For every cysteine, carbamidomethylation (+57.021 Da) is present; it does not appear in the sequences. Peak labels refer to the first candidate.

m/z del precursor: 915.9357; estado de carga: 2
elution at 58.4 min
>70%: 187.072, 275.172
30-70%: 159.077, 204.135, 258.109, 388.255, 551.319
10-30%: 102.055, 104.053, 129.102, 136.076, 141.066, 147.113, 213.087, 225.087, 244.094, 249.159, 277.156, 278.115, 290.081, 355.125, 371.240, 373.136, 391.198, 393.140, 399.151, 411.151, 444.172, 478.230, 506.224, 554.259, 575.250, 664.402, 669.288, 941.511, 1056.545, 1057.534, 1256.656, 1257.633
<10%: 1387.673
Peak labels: 147.113 (y1), 204.135 (y2), 275.172 (y3), 388.255 (y4), 551.319 (y5), 664.402 (y6), 941.511 (y9), 1056.545 (y10), 1256.656 (y12), 187.072 (b2), 258.109 (b3), 373.136 (b4), 444.172 (b5), 129.102 (y1-H2O), 355.125 (b4-H2O), 159.077 (a2), 249.159 (YL-CO internal), 277.156 (YL internal), 278.115 (GGY internal), 391.198 (GGYL internal), 393.140 (DGGY internal), 102.055 (imm. E), 104.053 (imm. M), 136.076 (imm. Y)
Peptide candidates:
- GEADAMSLDGGYLYIAGK: 99%
Modifications: none | Formula: C80H123N19O28S | Calculated monoisotopic mass: 1829.8506 Da | Backbone bonds with an ion: 13 of 17 | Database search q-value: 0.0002 | Protein match: Serotransferrin (TF, Q29443) | Protein positions: 406-423 | Observed mass: 1829.857 Da

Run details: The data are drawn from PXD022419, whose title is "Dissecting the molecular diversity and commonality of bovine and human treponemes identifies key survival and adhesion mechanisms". Sample conditions: organism: Treponema pedis; material: cell pellet. Peptides were produced with trypsin as the protease. Instrument of acquisition: Q Exactive.